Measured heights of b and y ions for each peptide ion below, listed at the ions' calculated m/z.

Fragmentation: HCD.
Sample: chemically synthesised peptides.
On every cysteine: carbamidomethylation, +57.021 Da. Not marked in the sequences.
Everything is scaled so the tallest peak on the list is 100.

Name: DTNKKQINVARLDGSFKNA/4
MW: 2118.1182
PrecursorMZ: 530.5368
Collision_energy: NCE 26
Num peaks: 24
204.098 40 y2
217.082 19 b2
358.190 8 b6++
414.732 20 b7++
471.754 6 b8++
499.611 60 b13+++
504.267 57 y9++
521.288 18 b9++
539.786 53 y10++
554.309 17 y15+++
587.315 23 b5
589.320 44 y11++
596.651 12 b16+++
597.008 36 y16+++
623.315 22 y6
635.022 78 y17+++
639.350 100 b17+++
646.341 80 y12++
677.364 12 b18+++
702.883 19 y13++
715.373 6 b6
748.913 6 b13++
820.939 21 b15++
894.474 48 b16++

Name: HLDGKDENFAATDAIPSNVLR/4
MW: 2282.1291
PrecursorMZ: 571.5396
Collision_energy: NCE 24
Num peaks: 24
175.119 1 y1
251.150 3 b2
288.203 1 y2
343.203 80 y6++
366.177 2 b3
376.509 1 b10+++
387.271 1 y3
399.745 1 y7++
400.188 1 b11+++
495.892 1 b14+++
501.314 4 y4
564.259 3 b10++
565.937 2 b16+++
588.346 9 y5
599.778 6 b11++
650.302 3 b12++
685.399 100 y6
707.815 48 b13++
743.334 57 b14++
795.363 1 b7
799.876 8 b15++
909.406 1 b8
1056.474 1 b9
1127.512 1 b10

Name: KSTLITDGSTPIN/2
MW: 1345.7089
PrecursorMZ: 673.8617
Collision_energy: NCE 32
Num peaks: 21
133.061 50 y1
216.134 2 b2
246.145 13 y2
317.182 2 b3
343.198 100 y3
380.216 1 b7++
408.727 4 b8++
430.266 10 b4
444.245 7 y4
502.767 1 b10++
543.350 27 b5
551.293 2 b11++
607.835 1 b12++
644.398 8 b6
759.425 12 b7
804.373 3 y8
816.446 10 b8
903.478 11 b9
1004.526 60 b10
1101.579 3 b11
1214.663 13 b12

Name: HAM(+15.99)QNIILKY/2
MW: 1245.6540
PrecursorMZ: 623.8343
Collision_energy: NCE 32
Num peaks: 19
182.081 4 y1
209.103 29 b2
299.624 24 b5++
310.176 78 y2
356.166 23 b6++
412.708 4 b7++
423.260 18 y3
484.197 8 b4
533.297 1 b9++
536.344 5 y4
598.240 52 b5
649.428 2 y5
711.324 100 b6
763.471 1 y6
824.408 84 b7
891.530 2 y7
937.492 37 b8
1038.565 5 y8
1109.602 4 y9

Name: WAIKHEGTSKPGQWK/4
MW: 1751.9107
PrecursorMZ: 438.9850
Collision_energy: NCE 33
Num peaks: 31
147.113 14 y1
258.124 5 b2
308.166 52 y5++
311.171 1 y8+++
333.192 17 y2
371.208 1 b3
372.214 2 y6++
411.716 1 b7++
415.730 3 y7++
418.879 6 y11+++
461.251 4 y3
461.577 7 y12+++
462.240 4 b8++
466.253 3 y8++
474.249 3 b13+++
494.764 10 y9++
499.272 5 y13+++
518.272 22 y4
522.951 11 y14+++
536.276 3 b14+++
559.285 9 y10++
569.804 1 b10++
615.325 100 y5
618.330 3 b11++
627.815 41 y11++
691.862 13 y12++
743.420 4 y6
822.426 2 b7
830.452 5 y7
988.521 6 y9
1117.564 6 y10

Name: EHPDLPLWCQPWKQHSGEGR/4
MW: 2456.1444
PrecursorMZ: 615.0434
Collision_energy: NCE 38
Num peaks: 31
175.119 13 y1
232.140 43 y2
267.109 100 b2
321.651 2 y6++
361.183 3 y3
394.532 4 y10+++
418.204 32 y4
449.728 21 y8++
479.188 20 b4
505.237 68 y5
542.768 27 y9++
591.294 60 y10++
592.273 85 b5
622.634 4 y15+++
638.793 3 b10++
642.295 83 y6
689.325 11 b6
735.339 23 y12++
770.354 73 y7
802.409 33 b7
828.378 22 y13++
884.920 8 y14++
898.449 49 y8
933.447 15 y15++
988.489 4 b8
989.989 3 y16++
1084.528 22 y9
1164.558 8 y19++
1181.581 75 y10
1309.640 4 y11
1469.670 4 y12

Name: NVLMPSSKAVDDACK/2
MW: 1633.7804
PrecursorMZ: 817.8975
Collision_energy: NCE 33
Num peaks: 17
147.113 13 y1
214.119 56 b2
307.143 8 y2
327.203 71 b3
378.181 9 y3
458.243 5 b4
493.208 6 y4
589.280 36 y11++
608.234 6 y5
654.800 15 y12++
707.303 6 y6
711.342 6 y13++
778.340 12 y7
993.467 6 y9
1177.552 100 y11
1308.592 22 y12
1421.676 8 y13